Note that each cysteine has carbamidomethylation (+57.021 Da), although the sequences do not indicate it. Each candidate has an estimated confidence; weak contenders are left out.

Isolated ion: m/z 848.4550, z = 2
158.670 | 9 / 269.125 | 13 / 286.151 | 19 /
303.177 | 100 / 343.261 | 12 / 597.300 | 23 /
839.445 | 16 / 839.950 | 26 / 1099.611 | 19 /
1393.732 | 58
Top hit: ERPVDITKPLEDQR - uncertain
Precursor neutral mass: 1694.895 Da
Interpreted peaks: 303.18 y2, 1393.73 b12, 839.95 precursor-NH3(2+), 597.30 b5, 1099.61 y9, 286.15 b2, 839.45 precursor-H2O(2+), 269.13 b2-NH3

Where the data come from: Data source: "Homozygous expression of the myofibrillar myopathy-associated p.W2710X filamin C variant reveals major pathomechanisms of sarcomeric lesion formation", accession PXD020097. The sample derives from Mus musculus. Recorded for this sample: material: soleus muscle fiber sarcoplasm, laser-microdissected; extract: tryptic digest. Peptides were produced with trypsin as the protease. The data come from Q Exactive.